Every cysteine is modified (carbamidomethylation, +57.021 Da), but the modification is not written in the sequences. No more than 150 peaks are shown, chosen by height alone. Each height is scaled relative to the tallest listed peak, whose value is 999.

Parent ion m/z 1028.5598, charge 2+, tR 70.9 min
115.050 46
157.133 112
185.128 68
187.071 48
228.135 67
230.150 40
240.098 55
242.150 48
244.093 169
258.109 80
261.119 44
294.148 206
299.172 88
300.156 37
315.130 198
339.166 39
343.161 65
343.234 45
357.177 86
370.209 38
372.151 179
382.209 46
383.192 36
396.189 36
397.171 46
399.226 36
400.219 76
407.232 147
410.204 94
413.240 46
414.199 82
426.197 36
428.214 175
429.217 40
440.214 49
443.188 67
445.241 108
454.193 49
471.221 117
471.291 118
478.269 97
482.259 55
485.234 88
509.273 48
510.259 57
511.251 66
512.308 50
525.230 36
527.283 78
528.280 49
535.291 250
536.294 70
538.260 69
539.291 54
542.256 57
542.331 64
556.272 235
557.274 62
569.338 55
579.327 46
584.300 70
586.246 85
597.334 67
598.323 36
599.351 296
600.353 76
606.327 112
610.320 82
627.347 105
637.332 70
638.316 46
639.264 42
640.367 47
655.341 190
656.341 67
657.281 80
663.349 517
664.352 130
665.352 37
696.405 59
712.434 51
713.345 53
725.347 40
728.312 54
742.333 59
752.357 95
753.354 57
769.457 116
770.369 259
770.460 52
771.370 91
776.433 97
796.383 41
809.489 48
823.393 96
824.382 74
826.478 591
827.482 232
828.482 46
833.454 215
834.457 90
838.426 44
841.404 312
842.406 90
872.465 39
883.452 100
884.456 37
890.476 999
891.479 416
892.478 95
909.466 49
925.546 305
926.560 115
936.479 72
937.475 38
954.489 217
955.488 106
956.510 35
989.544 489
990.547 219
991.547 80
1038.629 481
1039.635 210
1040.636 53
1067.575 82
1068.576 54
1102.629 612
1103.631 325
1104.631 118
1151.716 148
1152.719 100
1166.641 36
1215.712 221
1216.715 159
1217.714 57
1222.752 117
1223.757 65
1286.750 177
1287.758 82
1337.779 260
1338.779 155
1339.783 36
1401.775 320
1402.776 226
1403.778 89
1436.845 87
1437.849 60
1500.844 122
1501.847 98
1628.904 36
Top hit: ALGGEQVDAILVGGIGAGALM(ox)K
Certainty: firm
PTMs: oxidation on M21 | Theoretical neutral mass: 2055.1034 Da | Error: +0.8 ppm | Intensity explained: 85% | Backbone bonds with an ion: 19 of 21 | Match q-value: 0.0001 | From protein: Diguanylate cyclase (GQ588_12120, A0A857DJ63) | Protein positions: 57-78 | Order not shown by the fragments: A1-L2, M21-K22
Marked peaks: 294.148 [y2] | 407.232 [y3] | 478.269 [y4] | 535.291 [y5] | 606.327 [y6] | 663.349 [y7] | 776.433 [y8] | 833.454 [y9] | 890.476 [y10] | 989.544 [y11] | 1102.629 [y12] | 1215.712 [y13] | 1286.750 [y14] | 1401.775 [y15] | 1500.844 [y16] | 1628.904 [y17] | 185.128 [b2] | 242.150 [b3] | 299.172 [b4] | 428.214 [b5] | 556.272 [b6] | 655.341 [b7] | 770.369 [b8] | 841.404 [b9] | 954.489 [b10] | 1067.575 [b11] | 1166.641 [b12] | 230.150 [y2-CH4SO] | 343.234 [y3-CH4SO] | 471.291 [y5-CH4SO] | 542.331 [y6-CH4SO] | 599.351 [y7-CH4SO] | 712.434 [y8-CH4SO] | 769.457 [y9-CH4SO] | 826.478 [y10-CH4SO] | 925.546 [y11-CH4SO] | 1038.629 [y12-CH4SO] | 1151.716 [y13-CH4SO] | 1222.752 [y14-CH4SO] | 1337.779 [y15-CH4SO] | 1436.845 [y16-CH4SO] | 410.204 [b5-H2O] | 538.260 [b6-H2O] | 637.332 [b7-H2O] | 638.316 [b7-NH3] | 752.357 [b8-H2O] | 823.393 [b9-H2O] | 824.382 [b9-NH3] | 936.479 [b10-H2O] | 157.133 [a2] | 400.219 [a5] | 528.280 [a6] | 627.347 [a7] | 115.050 [GG internal] | 187.071 [GE internal] | 228.135 [QV internal] | 240.098 [EQ-H2O internal] | 244.093 [GGE internal] | 258.109 [EQ internal] | 300.156 [DAI internal] | 315.130 [GEQ internal] | 339.166 [EQV-H2O internal] | 343.161 [QVD internal] | 357.177 [EQV internal] | 372.151 [GGEQ internal] | 399.226 [VDAI internal] | 413.240 [DAIL internal] | 414.199 [GEQV internal] | 429.217 [b5+i] | 536.294 [y5+i] | 557.274 [b6+i] | 600.353 [y7-CH4SO+i] | 656.341 [b7+i] | 664.352 [y7+i] | 665.352 [y7+2i] | 753.354 [b8-H2O+i] | 770.460 [y9-CH4SO+i] | 771.370 [b8+i] | 827.482 [y10-CH4SO+i] | 828.482 [y10-CH4SO+2i] | 834.457 [y9+i] | 842.406 [b9+i] | 891.479 [y10+i] | 892.478 [y10+2i] | 937.475 [b10-H2O+i] | 955.488 [b10+i] | 990.547 [y11+i] | 991.547 [y11+2i] | 1039.635 [y12-CH4SO+i] | 1040.636 [y12-CH4SO+2i] | 1068.576 [b11+i] | 1103.631 [y12+i] | 1104.631 [y12+2i] | 1152.719 [y13-CH4SO+i] | 1216.715 [y13+i] | 1217.714 [y13+2i] | 1223.757 [y14-CH4SO+i] | 1287.758 [y14+i] | 1338.779 [y15-CH4SO+i] | 1339.783 [y15-CH4SO+2i] | 1402.776 [y15+i] | 1403.778 [y15+2i] | 1437.849 [y16-CH4SO+i] | 1501.847 [y16+i]

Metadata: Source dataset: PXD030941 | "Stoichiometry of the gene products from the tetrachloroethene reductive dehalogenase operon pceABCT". The sample was taken from Dehalobacter restrictus. Proteolysis: trypsin. Run on Orbitrap Exploris 480, fragmented with HCD.